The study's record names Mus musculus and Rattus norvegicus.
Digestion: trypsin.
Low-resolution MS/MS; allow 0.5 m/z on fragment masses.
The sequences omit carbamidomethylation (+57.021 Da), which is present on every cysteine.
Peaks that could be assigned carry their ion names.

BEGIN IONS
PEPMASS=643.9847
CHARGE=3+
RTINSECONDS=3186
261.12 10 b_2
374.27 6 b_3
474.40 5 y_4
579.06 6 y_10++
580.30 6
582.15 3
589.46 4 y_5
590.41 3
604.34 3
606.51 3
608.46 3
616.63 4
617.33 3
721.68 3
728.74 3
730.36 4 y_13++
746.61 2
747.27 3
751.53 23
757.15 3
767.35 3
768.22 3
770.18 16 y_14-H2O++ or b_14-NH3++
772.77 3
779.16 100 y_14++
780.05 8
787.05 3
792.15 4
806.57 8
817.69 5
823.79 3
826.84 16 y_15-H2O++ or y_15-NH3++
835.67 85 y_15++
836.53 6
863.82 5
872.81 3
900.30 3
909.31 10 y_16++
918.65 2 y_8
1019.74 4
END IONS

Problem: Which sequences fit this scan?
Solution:
#1 IM[+15.9949]LPTAMHTEAEDVSLR (prob. 0.99)